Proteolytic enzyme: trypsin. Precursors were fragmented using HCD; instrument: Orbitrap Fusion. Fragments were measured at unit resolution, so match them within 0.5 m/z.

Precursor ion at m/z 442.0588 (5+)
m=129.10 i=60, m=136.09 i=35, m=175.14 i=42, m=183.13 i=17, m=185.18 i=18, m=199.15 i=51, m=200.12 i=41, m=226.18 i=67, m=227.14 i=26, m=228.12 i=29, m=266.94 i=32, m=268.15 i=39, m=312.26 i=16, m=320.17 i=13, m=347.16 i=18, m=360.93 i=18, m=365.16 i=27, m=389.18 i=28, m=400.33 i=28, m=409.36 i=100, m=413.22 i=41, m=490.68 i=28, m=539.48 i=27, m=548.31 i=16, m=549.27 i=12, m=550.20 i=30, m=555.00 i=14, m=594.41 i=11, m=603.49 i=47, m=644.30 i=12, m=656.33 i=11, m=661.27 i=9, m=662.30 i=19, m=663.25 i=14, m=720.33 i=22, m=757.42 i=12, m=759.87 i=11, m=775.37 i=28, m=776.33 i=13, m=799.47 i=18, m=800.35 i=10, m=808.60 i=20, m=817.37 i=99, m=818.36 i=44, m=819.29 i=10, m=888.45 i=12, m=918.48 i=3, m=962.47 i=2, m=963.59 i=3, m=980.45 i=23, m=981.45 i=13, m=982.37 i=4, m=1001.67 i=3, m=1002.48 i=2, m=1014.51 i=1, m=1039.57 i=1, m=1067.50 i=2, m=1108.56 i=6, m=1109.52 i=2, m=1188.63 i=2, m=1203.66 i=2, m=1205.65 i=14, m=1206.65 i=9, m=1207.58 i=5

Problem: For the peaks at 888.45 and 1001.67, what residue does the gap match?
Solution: Gap of 113.22 observed, consistent with residue mass 113.08 for leucine or isoleucine (L/I).

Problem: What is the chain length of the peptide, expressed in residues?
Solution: Length: 19 residues.

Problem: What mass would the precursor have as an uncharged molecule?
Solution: That works out to 2205.258 Da: (m/z − 1.00728) × 5.

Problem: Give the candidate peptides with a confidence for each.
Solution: {"LLNIHPSLLPKYPGLHTHR": "99%"}

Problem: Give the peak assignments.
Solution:
| m/z | ion |
|---|---|
| 175.14 | y1 |
| 312.26 | y2 |
| 413.22 | y3 |
| 550.20 | y4 |
| 720.33 | y6 |
| 360.93 | y6++ |
| 817.37 | y7 |
| 409.36 | y7++ |
| 980.45 | y8 |
| 1108.56 | y9 |
| 555.00 | y9++ |
| 1205.65 | y10 |
| 603.49 | y10++ |
| 759.87 | y13++ |
| 808.60 | y14++ |
| 539.48 | y14+++ |
| 775.37 | b7 |
| 888.45 | b8 |
| 1001.67 | b9 |
| 962.47 | y8-H2O |
| 1188.63 | y10-NH3 |
| 594.41 | y10-H2O++ |
| 757.42 | b7-H2O |
| 199.15 | a2 |
| 799.47 | y14-H2O++ or y7-H2O |
| 136.09 | immonium Y |
| 776.33 | b7 isotope |
| 818.36 | y7 isotope |
| 981.45 | y8 isotope |
| 1002.48 | b9 isotope |
| 1109.52 | y9 isotope |
| 1206.65 | y10 isotope |

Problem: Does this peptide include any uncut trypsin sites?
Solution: Yes; the enzyme missed 1, after K11.